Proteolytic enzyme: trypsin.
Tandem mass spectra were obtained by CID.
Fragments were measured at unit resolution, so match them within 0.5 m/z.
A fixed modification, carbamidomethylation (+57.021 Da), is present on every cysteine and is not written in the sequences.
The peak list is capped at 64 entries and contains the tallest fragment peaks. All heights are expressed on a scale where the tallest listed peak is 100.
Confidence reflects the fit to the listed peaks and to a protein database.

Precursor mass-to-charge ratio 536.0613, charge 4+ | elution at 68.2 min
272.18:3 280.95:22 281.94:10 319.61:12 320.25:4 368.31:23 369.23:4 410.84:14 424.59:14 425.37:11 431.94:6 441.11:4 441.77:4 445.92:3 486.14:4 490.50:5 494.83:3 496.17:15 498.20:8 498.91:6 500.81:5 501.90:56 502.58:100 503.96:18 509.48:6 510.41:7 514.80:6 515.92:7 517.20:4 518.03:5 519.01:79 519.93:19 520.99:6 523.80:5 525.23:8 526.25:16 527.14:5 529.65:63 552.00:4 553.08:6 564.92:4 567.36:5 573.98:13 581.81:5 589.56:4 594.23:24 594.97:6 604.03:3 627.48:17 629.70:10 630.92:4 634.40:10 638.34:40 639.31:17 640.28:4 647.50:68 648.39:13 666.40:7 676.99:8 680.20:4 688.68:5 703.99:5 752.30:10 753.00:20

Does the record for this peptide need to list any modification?
No modifications to list.

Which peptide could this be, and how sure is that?
ISRPIAPIFIRDFETLPR (confident, 99%)

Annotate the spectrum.
y2 272.18; y9 2+ 573.98; y10 2+ 647.50; y12 2+ 752.30; y12 3+ 501.90; b5 567.36; b6 638.34; b6 2+ 319.61; b7 2+ or y3-NH3 368.31; b6 isotope 639.31

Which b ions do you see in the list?
b5 and b6.

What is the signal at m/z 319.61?
For m/z 319.61, the assignment is b6 2+: the first 6 residues (ISRPIA), charge 2+.

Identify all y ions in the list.
y2, y9, y10 and y12.